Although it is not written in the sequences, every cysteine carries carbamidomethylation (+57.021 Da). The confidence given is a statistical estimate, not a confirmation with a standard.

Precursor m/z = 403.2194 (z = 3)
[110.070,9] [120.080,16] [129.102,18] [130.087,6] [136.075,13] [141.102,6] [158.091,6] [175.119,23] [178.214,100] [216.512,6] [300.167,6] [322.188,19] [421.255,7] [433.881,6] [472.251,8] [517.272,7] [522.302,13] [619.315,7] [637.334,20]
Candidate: GK(gg)TAVDTVFR
Posterior probability: 99%
Close rivals: none found
Modifications: a diglycine remnant of ubiquitin on K2 | Molecular formula: C52H86N16O17 | Calculated mass: 1206.6357 Da | Share of listed intensity explained: 45% | Bonds covered: 7 of 9 | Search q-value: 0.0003 | Neutral mass: 1206.636 Da
Fragment ions:
F immonium	120.08
y1-NH3+	158.09
y1+	175.12
b2+	300.17
y2+	322.19
y3+	421.26
b4+	472.25
b9++	517.27
y4+	522.30
y5-H2O+	619.32
y5+	637.33

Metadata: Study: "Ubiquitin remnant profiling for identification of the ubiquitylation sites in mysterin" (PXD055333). This one is from Homo sapiens. Sample details: strain: HEK293T; material: cells; genotype: mysterin RZ finger mutant (H4509A) overexpression; extract: K-ε-GG ubiquitin remnant peptide enrichment. Digestion enzyme: trypsin. Tandem mass spectra were obtained on Orbitrap Fusion Lumos by means of HCD fragmentation.